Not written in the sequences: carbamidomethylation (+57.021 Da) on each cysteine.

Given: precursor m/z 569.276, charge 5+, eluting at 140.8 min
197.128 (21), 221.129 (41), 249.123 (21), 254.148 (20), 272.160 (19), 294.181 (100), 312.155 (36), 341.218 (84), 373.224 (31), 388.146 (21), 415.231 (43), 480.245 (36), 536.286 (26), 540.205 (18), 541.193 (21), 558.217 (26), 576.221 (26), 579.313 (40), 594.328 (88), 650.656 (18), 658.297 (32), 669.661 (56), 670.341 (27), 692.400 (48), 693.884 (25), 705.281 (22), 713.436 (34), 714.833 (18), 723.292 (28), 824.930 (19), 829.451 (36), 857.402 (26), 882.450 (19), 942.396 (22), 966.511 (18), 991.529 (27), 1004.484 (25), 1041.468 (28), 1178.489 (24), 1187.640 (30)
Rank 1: STNGDTFLGGEDFDHALVHHLVGEFK - very strong
Elemental formula: C127H184N34O41
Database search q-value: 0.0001
Source protein: Heat shock protein hsp-6 (hsp-6, P11141)
Position in protein: 245-270
Taxon: Caenorhabditis elegans
Residues whose order the peaks leave open: S1-T6, G10-E11, F13-D14, H15-V18, G23-E24, F25-K26
Fragment assignments:
- 294.181: y2
- 669.661: y18^3
- 692.400: y6
- 415.231: y7^2
- 221.129: internal TF-CO
- 579.313: y5
- 829.451: y7
- 480.245: y4
- 723.292: b7
- 576.221: b6
- 558.217: b6-H2O
- 693.884: y12^2
- 705.281: b7-H2O
- 249.123: internal TF
- 388.146: internal TNGD
- 824.930: y14^2
- 882.450: y15^2
- 966.511: y8
- 650.656: y17^3

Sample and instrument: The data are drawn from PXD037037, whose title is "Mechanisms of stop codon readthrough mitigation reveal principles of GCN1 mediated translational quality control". Species listed for the study: Caenorhabditis elegans and Homo sapiens. The digest was prepared with trypsin. Recorded with HCD fragmentation (instrument: Q Exactive HF).